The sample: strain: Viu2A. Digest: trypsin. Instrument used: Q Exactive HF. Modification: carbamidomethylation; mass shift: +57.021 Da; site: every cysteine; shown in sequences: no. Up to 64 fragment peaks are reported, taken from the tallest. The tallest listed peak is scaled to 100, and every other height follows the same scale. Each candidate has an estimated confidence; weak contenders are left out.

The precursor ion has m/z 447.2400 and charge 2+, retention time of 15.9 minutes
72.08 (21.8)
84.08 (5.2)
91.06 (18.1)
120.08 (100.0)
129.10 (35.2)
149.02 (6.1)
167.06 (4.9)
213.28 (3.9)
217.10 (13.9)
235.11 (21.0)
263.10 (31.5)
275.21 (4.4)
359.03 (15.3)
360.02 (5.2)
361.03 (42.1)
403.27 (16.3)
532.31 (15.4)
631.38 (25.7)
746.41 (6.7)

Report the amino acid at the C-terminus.
K, that is, lysine.

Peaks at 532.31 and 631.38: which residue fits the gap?
That is a gap of 99.07, so it matches valine (V) (residue mass 99.07).

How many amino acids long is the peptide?
It has 8 residues.

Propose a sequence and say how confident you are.
  FDVEGAKK, confident

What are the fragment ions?
V immonium 72.08 | K-NH3 immonium 84.08 | F immonium 120.08 | y1-H2O 129.10 | a2 235.11 | b2 263.10 | y2 275.21 | y4 403.27 | y5 532.31 | y6 631.38 | y7 746.41

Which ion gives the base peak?
Identity of m/z 120.08: F immonium - the immonium ion of phenylalanine.

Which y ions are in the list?
y2, y4, y5, y6 and y7.

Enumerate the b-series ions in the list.
b2.

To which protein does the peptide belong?
ABC transporter family substrate-binding protein (NMQ05_07820, A0ACD4BA27, Microbacterium maritypicum), residues 376 to 383; the same sequence is also encoded elsewhere (other genes: 2).